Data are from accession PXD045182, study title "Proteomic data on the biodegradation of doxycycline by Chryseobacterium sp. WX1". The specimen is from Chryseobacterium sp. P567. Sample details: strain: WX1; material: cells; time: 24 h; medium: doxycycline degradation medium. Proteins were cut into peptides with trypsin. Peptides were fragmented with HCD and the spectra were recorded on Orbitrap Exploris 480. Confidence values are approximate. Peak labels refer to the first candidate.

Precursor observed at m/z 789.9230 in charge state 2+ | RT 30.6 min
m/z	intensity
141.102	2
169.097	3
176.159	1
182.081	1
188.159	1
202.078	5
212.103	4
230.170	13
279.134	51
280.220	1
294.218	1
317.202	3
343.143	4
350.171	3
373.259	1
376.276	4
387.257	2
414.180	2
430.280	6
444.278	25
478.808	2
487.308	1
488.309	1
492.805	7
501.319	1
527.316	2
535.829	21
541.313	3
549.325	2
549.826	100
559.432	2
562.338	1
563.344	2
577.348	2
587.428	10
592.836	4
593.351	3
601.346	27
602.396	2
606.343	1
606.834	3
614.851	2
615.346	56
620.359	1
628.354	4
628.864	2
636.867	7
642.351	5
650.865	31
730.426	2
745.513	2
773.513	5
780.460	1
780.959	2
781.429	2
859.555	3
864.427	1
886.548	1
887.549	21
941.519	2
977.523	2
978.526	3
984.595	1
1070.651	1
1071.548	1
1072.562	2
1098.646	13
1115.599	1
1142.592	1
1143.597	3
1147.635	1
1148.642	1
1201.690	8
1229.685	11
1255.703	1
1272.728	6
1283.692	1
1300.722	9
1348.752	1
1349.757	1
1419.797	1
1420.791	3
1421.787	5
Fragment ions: b5^2+ 549.826; b6^2+ 615.346; y2 279.134; b7^2+ 650.865; b3 887.549; cleaved tag 230.170; b5 1098.646; b6 1229.685; b1 587.428; b7 1300.722; a6 1201.690; b4^2+ 492.805; a7 1272.728; b7-NH3^2+ 642.351; b2 773.513; int(NP) 212.103; int(PNM) 343.143; y3 350.171; a3 859.555; b5-NH3^2+ 541.313; int(AP) 169.097; b6-NH3^2+ 606.834; int(AP-CO) 141.102; int(PNMA) 414.180; a2 745.513; a1 559.432; a5 1070.651; b7-NH3 1283.692; y1 182.081; b6-H2O^2+ 606.343; b4 984.595
Best match: [+229.1629]-K[+229.1629]WNPNMAPY
Posterior probability: 90%
Not ruled out: none found
Calculated mass: 1577.8430 Da; Error: -7.3 ppm; Backbone bonds with an ion: 8 of 8; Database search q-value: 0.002; Neutral mass: 1577.831 Da; Order not fixed by the main ion series: none